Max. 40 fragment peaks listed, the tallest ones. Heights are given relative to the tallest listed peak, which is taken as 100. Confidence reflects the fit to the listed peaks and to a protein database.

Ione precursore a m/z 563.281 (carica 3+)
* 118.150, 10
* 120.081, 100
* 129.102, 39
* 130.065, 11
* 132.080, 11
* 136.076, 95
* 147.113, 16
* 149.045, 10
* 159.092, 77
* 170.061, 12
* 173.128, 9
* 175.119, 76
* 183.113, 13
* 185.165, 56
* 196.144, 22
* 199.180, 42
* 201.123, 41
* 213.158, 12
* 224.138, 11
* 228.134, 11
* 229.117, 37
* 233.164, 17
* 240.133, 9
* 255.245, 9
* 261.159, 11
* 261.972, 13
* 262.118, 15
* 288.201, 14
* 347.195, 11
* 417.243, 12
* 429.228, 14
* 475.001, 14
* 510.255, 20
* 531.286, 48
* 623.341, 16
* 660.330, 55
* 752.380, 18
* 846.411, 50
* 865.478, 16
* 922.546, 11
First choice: VITDINDAWENLER - near certain
Modifications: none; Calculated mass: 1686.8213 Da; Cleavages seen: 7 of 13; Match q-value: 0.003; From protein: Alpha-actinin (TRIADDRAFT_37811, B3S0V2); Protein positions: 356-369
Fragment annotation:
* 118.150, 10 <unknown>
* 120.081, 100 <unknown>
* 129.102, 39 <unknown>
* 130.065, 11 <unknown>
* 132.080, 11 <unknown>
* 136.076, 95 <unknown>
* 147.113, 16 <unknown>
* 149.045, 10 <unknown>
* 159.092, 77 <imm. W>
* 170.061, 12 <unknown>
* 173.128, 9 <unknown>
* 175.119, 76 <y1>
* 183.113, 13 <unknown>
* 185.165, 56 <a2>
* 196.144, 22 <unknown>
* 199.180, 42 <unknown>
* 201.123, 41 <unknown>
* 213.158, 12 <b2>
* 224.138, 11 <unknown>
* 228.134, 11 <unknown>
* 229.117, 37 <unknown>
* 233.164, 17 <unknown>
* 240.133, 9 <unknown>
* 255.245, 9 <unknown>
* 261.159, 11 <unknown>
* 261.972, 13 <unknown>
* 262.118, 15 <unknown>
* 288.201, 14 <unknown>
* 347.195, 11 <unknown>
* 417.243, 12 <y3>
* 429.228, 14 <b4>
* 475.001, 14 <unknown>
* 510.255, 20 <unknown>
* 531.286, 48 <y4>
* 623.341, 16 <unknown>
* 660.330, 55 <y5>
* 752.380, 18 <unknown>
* 846.411, 50 <y6>
* 865.478, 16 <unknown>
* 922.546, 11 <unknown>

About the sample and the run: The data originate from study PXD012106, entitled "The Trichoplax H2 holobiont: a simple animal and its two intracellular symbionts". The sample was sourced from Trichoplax sp. H2. Sample details: material: whole animals. Cleavage enzyme: trypsin. Fragmentation by HCD; spectra measured on Q Exactive.